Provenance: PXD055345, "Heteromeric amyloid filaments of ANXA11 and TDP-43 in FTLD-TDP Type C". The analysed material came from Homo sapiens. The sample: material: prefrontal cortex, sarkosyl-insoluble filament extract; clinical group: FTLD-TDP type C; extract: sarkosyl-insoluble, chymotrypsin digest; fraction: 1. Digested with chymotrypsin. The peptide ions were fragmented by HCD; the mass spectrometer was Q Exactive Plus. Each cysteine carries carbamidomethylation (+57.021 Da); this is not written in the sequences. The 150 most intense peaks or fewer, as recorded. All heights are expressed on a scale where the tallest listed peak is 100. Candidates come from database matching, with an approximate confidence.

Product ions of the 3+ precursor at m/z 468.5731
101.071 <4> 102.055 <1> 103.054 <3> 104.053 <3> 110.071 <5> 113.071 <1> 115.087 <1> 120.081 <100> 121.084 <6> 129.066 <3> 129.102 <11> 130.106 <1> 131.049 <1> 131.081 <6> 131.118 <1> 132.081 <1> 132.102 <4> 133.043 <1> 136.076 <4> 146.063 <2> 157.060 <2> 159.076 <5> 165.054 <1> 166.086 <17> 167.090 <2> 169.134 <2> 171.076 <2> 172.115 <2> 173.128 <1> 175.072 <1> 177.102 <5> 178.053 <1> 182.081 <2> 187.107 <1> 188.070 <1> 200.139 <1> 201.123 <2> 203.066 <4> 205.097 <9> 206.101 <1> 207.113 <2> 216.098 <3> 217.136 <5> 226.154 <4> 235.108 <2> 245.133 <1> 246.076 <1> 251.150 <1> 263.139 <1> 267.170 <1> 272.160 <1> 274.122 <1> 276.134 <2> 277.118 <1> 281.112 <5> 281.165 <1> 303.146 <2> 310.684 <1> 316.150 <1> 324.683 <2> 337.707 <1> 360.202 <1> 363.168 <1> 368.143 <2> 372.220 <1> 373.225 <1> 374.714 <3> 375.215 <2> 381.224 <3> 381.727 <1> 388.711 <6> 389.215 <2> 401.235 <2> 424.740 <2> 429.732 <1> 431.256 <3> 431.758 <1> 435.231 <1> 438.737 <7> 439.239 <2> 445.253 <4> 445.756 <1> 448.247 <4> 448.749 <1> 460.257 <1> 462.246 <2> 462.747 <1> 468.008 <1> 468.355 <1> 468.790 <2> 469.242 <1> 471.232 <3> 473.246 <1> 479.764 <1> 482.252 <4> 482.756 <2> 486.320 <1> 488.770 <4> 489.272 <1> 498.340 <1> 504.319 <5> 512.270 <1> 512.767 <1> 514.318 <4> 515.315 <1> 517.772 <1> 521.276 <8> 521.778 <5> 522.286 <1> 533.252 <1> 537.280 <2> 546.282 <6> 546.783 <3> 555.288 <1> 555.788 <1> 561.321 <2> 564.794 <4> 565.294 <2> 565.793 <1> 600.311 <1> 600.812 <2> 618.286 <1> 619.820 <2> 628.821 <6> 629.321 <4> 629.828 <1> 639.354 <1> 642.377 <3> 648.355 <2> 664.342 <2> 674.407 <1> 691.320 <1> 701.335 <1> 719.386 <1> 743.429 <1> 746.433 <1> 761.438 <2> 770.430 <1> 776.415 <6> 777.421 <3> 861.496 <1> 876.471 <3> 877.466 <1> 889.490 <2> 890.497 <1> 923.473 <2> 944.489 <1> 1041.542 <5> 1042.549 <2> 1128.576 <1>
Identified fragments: 166.086 (y1), 281.112 (y2), 368.143 (y3), 618.286 (y5), 944.489 (y8), 1041.542 (y9), 521.276 (y9 2+), 1128.576 (y10), 564.794 (y10 2+), 600.311 (y11 2+), 628.821 (y12 2+), 205.097 (b2), 276.134 (b3), 363.168 (b4), 923.473 (b9), 462.246 (b9 2+), 619.820 (b12 2+), 435.231 (y7-H2O 2+), 512.270 (y9-H2O 2+), 512.767 (y9-NH3 2+), 555.788 (y10-H2O 2+), 177.102 (a2), 101.071 (int. GA-CO), 129.066 (int. GA), 131.081 (int. AS-CO), 159.076 (int. AS), 173.128 (int. IS-CO), 175.072 (int. SD-CO), 201.123 (int. IS), 203.066 (int. SD), 216.098 (int. GAS), 251.150 (int. LH), 316.150 (int. ISD), 561.321 (int. PGRLH), 674.407 (int. PGRLHI), 110.071 (imm. H), 120.081 (imm. F), 121.084 (imm. F isotope), 167.090 (y1 isotope), 206.101 (b2 isotope), 462.747 (b9 2+ isotope), 521.778 (y9 2+ isotope), 565.294 (y10 2+ isotope), 565.793 (y10 2+ 2nd isotope), 600.812 (y11 2+ isotope), 629.321 (y12 2+ isotope), 629.828 (y12 2+ 2nd isotope), 1042.549 (y9 isotope)
Match: FGASPGRLHISDF
Est. probability: 0.99
Precursor mass error: -1.3 ppm
Intensity explained: 54%
Backbone bonds with an ion: 10 of 12
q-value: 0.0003
From protein: Protein kinase C gamma type (PRKCG, P05129)
Location: 339-351
Organism: Homo sapiens
Residues the ladder does not order: G6-L8